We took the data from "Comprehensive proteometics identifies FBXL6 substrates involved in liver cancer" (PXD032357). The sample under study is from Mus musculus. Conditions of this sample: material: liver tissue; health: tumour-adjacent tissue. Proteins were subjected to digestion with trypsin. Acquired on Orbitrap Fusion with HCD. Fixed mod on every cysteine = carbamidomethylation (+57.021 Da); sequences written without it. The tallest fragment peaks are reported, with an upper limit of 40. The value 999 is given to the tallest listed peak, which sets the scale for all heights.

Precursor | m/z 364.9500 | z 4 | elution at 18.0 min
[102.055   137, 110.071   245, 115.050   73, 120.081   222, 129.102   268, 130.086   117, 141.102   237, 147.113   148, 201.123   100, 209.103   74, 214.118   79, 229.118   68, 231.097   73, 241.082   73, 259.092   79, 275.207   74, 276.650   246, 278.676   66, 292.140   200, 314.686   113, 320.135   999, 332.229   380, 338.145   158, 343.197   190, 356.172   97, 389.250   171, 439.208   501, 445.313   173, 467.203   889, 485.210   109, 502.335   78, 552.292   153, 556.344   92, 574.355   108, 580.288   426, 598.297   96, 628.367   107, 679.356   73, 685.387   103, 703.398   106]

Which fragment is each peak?
102.055 -> a1, 110.071 -> imm(H), 120.081 -> imm(F), 129.102 -> y1-H2O, 130.086 -> y1-NH3, 147.113 -> y1, 201.123 -> int. VE-CO, 209.103 -> int. AH, 229.118 -> int. VE, 231.097 -> int. EE-CO, 241.082 -> int. EE-H2O, 259.092 -> int. EE, 320.135 -> b3-H2O, 338.145 -> b3, 356.172 -> int. AHF, 389.250 -> y2, 467.203 -> b4-H2O, 485.210 -> b4, 502.335 -> y3, 580.288 -> b5-H2O, 598.297 -> b5, 679.356 -> b6-H2O

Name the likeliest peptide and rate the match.
EAHFLVEELK[GG]K - 99%

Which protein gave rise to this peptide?
Cytochrome P450 2E1 (Cyp2e1, Q05421), residues 150 to 160.